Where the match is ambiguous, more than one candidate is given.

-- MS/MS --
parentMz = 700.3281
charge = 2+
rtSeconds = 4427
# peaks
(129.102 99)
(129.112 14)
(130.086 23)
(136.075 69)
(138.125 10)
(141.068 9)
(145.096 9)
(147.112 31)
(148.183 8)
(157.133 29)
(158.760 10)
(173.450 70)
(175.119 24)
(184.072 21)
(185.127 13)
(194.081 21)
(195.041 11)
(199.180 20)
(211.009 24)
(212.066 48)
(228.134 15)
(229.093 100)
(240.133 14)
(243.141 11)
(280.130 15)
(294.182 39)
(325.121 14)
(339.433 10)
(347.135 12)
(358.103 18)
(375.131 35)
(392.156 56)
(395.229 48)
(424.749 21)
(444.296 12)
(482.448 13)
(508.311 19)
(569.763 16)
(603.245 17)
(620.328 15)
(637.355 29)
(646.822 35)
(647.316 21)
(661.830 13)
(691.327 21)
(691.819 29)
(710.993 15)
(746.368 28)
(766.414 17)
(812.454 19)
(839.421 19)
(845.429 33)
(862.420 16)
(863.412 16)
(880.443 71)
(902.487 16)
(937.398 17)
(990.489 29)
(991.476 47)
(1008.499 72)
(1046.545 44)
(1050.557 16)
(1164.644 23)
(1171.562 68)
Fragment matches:
147.112,y1
294.182,y2
395.229,y3
508.311,y4
637.355,y5
880.443,y7
1008.499,y8
1171.562,y9
229.093,b2
392.156,b3
129.102,y1-H2O
130.086,y1-NH3
620.328,y5-NH3
863.412,y7-NH3
990.489,y8-H2O
991.476,y8-NH3
212.066,b2-NH3
375.131,b3-NH3
691.327,parent-H2O++
691.819,parent-NH3++
136.075,imm(Y)
Top hit: NNYQNEELTFK
Probability correct: 0.99
Next best: nothing close
Modifications: none | Formula: C61H90N16O22 | Calculated monoisotopic mass: 1398.6416 Da | Error: +0.1 ppm | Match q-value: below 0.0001

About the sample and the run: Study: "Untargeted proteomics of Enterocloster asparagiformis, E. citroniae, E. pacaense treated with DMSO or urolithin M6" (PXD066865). Study of urolithin metabolism by gut Enterocloster species. Cultures of E. asparagiformis, E. citroniae and E. pacaense were treated with urolithin M6 or DMSO vehicle, and untargeted proteomics was used to find proteins induced by the urolithin, leading to a 10-hydroxy urolithin dehydroxylase operon (uxd). Conditions of this sample: material: cell lysate; treatment: vehicle (DMSO); time: 4 h. The enzyme used for digestion was trypsin. Mass spectrometer used: Orbitrap Fusion.